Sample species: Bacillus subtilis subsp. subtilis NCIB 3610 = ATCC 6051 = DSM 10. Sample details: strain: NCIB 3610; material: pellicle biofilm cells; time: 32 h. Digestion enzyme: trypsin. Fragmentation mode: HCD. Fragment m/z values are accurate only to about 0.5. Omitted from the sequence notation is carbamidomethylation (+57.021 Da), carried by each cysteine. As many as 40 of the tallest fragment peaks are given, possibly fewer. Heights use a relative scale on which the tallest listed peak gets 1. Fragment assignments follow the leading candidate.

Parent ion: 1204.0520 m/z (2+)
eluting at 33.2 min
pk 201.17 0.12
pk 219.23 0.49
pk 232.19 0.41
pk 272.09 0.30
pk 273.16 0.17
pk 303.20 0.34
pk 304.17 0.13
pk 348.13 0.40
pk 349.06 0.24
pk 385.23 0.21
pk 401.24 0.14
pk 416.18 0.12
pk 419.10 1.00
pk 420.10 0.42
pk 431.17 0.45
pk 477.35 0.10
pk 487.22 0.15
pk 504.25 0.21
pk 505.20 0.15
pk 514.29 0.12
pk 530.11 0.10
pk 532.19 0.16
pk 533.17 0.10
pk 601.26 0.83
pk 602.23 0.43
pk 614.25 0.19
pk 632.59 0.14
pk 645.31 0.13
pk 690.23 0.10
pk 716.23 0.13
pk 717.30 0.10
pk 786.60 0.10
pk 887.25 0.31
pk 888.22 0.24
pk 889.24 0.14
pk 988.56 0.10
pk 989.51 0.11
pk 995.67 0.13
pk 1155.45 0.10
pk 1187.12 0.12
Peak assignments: 201.17: b2-H2O | 219.23: b2 | 232.19: y2 | 303.20: y3 | 348.13: b3 | 401.24: b4-H2O | 419.10: b4 | 431.17: y4 | 504.25: a5 | 514.29: b5-H2O | 532.19: b5 | 601.26: y6 | 602.23: y6+i | 690.23: b7 | 716.23: y7 | 887.25: y9 | 988.56: y10
Best hit: FAEAIGTNQETPCTGNDGLQAGR, confident
Mods: only the fixed ones
Formula: C98H155N31O38S
Precursor error: +1.0 ppm
Intensity explained: 61%
Neutral mass: 2406.089 Da
Order taken from the database: F1-A2, G6-T7, N8-C13, G15-N16, G18-L19, G22-R23